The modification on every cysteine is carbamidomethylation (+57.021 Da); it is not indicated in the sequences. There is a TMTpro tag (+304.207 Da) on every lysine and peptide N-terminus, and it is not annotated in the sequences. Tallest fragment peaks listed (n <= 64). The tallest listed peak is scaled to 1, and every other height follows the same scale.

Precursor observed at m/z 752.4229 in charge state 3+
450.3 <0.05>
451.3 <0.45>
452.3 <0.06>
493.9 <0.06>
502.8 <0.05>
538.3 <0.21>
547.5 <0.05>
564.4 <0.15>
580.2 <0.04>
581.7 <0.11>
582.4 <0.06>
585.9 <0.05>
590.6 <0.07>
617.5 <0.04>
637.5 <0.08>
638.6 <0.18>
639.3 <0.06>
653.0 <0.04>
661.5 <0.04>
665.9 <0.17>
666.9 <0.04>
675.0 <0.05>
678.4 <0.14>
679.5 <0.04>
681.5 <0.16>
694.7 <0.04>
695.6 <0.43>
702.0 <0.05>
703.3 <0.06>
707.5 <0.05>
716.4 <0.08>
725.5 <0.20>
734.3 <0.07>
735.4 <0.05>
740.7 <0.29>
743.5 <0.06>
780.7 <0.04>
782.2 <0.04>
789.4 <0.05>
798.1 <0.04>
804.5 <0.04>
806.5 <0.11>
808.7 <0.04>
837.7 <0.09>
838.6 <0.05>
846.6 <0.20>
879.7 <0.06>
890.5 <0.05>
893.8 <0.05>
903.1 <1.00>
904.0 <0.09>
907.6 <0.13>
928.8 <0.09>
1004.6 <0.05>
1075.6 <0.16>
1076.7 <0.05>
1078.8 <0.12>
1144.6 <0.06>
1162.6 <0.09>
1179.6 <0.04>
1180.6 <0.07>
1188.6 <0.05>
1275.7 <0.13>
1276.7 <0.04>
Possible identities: {"ELEQSLASWTQNLK": "99%"}
Modified residues: only the fixed ones; Formula: C88[13C]14H165N21[15N]4O31; Calculated mass: 2254.2454 Da; Share of listed intensity explained: 53%; Backbone bonds with an ion: 9 of 13; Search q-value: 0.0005; Protein: Nesprin-2 (SYNE2, Q8WXH0); Position in protein: 5853-5866; Measured neutral mass: 2254.247 Da; Order taken from the database: E1-Q4, S5-L6
Fragment ions:
- 451.3: y1
- 452.3: y1 M+1
- 538.3: b7²⁺
- 564.4: y2
- 581.7: b8²⁺ or y7-H2O²⁺
- 665.9: b9-H2O²⁺
- 678.4: y3
- 679.5: y3 M+1
- 725.5: b10²⁺
- 804.5: b4
- 806.5: y4
- 837.7: b12-H2O²⁺
- 846.6: b12²⁺
- 890.5: y5-NH3
- 903.1: b13²⁺
- 907.6: y5
- 1004.6: b6
- 1075.6: b7
- 1076.7: b7 M+1
- 1144.6: b8-H2O
- 1162.6: b8
- 1180.6: y7

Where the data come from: Sample organism: Homo sapiens. Sample conditions: material: retina (macular punch inferior to fovea); mixed in multiplex: post-mortem interval 12 h and 18 h, 7 donors; fraction: high pH fraction 30% acetonitrile. Digest: trypsin. Instrument = Orbitrap Eclipse; fragmentation = CID. Fragment tolerance: 0.5 m/z.